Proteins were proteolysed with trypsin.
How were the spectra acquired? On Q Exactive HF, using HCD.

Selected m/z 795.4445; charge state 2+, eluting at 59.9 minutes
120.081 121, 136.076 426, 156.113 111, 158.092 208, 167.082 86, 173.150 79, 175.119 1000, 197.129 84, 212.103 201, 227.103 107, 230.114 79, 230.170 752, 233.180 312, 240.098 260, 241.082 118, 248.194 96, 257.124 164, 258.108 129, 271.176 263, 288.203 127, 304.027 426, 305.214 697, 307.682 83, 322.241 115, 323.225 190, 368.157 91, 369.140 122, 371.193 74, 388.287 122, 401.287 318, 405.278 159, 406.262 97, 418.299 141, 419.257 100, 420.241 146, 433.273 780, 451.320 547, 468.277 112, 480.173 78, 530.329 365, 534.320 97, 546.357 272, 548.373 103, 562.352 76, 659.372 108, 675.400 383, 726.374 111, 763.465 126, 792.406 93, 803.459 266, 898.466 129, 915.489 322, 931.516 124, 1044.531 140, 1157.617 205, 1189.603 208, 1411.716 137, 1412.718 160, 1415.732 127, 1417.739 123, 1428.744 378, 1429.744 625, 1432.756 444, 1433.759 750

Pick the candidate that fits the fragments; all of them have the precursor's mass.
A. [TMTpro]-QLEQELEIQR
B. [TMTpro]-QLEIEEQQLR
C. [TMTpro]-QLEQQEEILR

It's C: [TMTpro]-QLEQQEEILR.

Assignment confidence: 0.99
Peak labels: 158.09 = y1-NH3+ | 175.12 = y1+ | 271.18 = y2-NH3+ | 288.20 = y2+ | 305.21 = tag ion | 371.19 = internal LEQ | 401.29 = y3+ | 405.28 = a1+ | 433.27 = b1+ | 530.33 = y4+ | 546.36 = b2+ | 659.37 = y5+ | 675.40 = b3+ | 803.46 = b4+ | 898.47 = y7-NH3+ | 915.49 = y7+ | 931.52 = b5+ | 1044.53 = y8+ | 1157.62 = y9+ | 1189.60 = b7+